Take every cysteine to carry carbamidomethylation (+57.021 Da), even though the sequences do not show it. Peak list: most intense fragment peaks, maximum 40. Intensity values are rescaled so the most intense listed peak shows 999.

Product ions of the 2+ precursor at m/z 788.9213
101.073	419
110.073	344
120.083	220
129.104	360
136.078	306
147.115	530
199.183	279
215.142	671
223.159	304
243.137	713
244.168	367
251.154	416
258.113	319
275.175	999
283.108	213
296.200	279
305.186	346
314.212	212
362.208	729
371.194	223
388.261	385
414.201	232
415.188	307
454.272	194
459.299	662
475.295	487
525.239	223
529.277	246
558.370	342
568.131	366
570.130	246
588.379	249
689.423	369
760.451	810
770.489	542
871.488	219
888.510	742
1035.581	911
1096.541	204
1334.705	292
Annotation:
147.115,y1
275.175,y3
388.261,y4
459.299,y5
558.370,y6
760.451,y8
888.510,y9
1035.581,y10
1334.705,y13
243.137,b2
414.201,b4
129.104,y1-H2O
871.488,y9-NH3
525.239,b5-NH3
215.142,a2
101.073,imm Q
120.083,imm F
Peptide candidates:
1. LEGNQFQAMVAIGAK (0.99)
PTMs: none
Chemical formula: C69H113N19O21S
Theoretical neutral mass: 1575.8079 Da
Share of listed intensity explained: 54%
Protein's organism: Carnobacterium maltaromaticum

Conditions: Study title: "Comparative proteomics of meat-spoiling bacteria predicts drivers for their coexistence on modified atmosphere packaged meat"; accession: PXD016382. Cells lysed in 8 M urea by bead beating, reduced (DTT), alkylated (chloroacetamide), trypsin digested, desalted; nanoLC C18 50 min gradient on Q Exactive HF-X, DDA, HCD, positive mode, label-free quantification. Conditions of this sample: material: bacterial cells; medium: meat simulation medium; time: exponential growth phase. The enzyme used for digestion was trypsin. The instrument in this experiment was Q Exactive HF-X; ions were fragmented by HCD.